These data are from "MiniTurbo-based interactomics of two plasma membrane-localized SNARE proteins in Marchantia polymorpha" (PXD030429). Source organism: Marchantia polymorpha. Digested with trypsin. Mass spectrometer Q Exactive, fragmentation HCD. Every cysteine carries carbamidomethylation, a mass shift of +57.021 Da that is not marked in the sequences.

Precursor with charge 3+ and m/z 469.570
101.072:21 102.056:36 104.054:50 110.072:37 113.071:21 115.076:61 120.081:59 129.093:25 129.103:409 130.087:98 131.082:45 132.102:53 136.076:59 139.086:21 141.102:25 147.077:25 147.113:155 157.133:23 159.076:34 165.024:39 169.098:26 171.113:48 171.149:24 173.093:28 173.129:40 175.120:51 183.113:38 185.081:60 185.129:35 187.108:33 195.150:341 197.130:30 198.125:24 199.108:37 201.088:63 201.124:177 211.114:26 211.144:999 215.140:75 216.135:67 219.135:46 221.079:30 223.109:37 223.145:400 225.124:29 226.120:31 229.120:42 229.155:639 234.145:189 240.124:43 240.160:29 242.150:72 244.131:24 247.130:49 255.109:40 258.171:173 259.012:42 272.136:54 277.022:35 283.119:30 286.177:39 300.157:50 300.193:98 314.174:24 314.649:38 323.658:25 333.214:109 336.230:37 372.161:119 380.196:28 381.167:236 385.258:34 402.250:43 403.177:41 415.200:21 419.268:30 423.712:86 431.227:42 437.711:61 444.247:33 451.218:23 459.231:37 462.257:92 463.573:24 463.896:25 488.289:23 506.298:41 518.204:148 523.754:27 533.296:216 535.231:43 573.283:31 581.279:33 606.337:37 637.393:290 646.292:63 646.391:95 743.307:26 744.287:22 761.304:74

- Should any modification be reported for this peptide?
  No.

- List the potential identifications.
  DRMDKDLAEVSK (99%)

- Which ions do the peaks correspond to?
  102.056  immonium E
104.054  immonium M
129.103  y1-H2O
130.087  y1-NH3
147.113  y1
216.135  y2-H2O
234.145  y2
255.109  b2-NH3
272.136  b2
300.157  internal-DLA
314.174  internal-LAE
314.649  b5-H2O^2
333.214  y3
372.161  b6-H2O^2
381.167  b6^2
403.177  b3
431.227  y11^3
437.711  b7^2
444.247  y4-H2O
462.257  y4
463.896  p-NH3^3
518.204  b4
533.296  y5